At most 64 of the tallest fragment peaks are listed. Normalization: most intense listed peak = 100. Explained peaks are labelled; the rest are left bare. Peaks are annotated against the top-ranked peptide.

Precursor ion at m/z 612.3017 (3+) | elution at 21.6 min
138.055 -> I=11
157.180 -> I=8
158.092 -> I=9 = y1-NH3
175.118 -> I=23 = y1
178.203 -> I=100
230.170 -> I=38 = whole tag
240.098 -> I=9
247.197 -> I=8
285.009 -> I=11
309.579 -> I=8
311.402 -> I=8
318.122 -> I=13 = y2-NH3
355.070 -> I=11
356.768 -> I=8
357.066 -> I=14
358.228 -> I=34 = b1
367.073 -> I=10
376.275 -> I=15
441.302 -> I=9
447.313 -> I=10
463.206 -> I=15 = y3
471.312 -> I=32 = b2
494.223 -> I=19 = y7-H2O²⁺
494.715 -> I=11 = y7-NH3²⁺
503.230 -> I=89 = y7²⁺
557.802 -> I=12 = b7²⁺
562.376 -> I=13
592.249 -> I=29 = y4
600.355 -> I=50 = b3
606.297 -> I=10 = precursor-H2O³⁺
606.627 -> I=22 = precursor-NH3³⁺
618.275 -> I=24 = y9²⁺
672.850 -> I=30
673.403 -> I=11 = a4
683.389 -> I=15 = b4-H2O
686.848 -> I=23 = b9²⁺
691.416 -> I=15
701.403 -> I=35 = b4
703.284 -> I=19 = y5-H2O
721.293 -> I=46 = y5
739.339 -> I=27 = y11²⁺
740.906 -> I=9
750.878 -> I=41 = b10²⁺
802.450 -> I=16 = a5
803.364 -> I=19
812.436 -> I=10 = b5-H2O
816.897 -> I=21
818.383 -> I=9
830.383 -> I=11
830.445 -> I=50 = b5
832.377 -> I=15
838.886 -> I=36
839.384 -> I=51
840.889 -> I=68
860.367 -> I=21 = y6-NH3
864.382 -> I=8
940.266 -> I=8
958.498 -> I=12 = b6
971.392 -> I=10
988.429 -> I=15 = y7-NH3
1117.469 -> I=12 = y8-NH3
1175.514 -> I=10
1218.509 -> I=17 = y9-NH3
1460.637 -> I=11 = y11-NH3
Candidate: (tmt)-QLETEQREEQC(cam)R (0.99)
Elemental formula: C70[13C]4H124N23[15N]O28S
Monoisotopic mass: 1833.8842 Da
Error: -0.5 ppm
Explained intensity: 58%
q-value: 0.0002
Organism: Mus musculus
Precursor neutral mass: 1833.883 Da
Stretches of unproven order: none

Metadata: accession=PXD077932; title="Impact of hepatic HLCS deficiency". Species sampled: Mus musculus. Proteolysis was carried out with trypsin. Acquired on Orbitrap Fusion Lumos with HCD.